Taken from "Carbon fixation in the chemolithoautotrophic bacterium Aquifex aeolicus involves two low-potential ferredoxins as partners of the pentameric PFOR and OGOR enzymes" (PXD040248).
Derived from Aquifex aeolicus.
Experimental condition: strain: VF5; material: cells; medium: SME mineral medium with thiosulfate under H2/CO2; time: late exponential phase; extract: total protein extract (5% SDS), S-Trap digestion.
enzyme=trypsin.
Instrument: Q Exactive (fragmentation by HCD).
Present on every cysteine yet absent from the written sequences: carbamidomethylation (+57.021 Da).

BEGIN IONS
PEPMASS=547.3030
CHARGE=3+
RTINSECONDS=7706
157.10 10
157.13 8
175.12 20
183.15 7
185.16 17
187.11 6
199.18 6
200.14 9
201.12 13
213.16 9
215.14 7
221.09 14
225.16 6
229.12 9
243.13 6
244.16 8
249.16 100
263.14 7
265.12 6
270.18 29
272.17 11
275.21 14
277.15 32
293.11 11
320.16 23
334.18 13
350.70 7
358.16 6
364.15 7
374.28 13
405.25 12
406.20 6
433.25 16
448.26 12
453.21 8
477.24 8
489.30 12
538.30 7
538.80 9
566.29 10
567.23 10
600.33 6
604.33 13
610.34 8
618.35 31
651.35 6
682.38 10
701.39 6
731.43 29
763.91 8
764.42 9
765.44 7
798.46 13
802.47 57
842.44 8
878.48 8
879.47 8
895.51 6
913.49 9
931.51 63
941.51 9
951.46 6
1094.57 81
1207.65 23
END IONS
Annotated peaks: 275.21: y2 | 374.28: y3 | 489.30: y4 | 618.35: y5 | 731.43: y6 | 802.47: y7 | 931.51: y8 | 1094.57: y9 | 1207.65: y10 | 604.33: y10 2+ | 682.38: y12 2+ | 763.91: y13 2+ | 277.15: b2 | 334.18: b3 | 433.25: b4 | 600.33: y5-H2O | 913.49: y8-H2O | 249.16: a2 | 405.25: a4 | 157.10: int(GV) | 185.16: int(VI-CO) | 213.16: int(VI) | 215.14: int(IE-CO) | 221.09: int(YG) | 243.13: int(IE) | 265.12: int(YE-CO) | 270.18: int(GVI) | 293.11: int(YE) | 320.16: int(YGV) | 358.16: int(IED) | 364.15: int(YEA) | 406.20: int(IYE) | 477.24: int(IYEA)
Putative peptide: LYGVIYEAIEDVKK
Reliability: 99%
Could also be: n/a
Theoretical neutral mass: 1638.8869 Da
Matched intensity: 72%
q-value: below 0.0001
Taxon: Aquifex aeolicus
Observed mass: 1638.887 Da
Order not shown by the fragments: none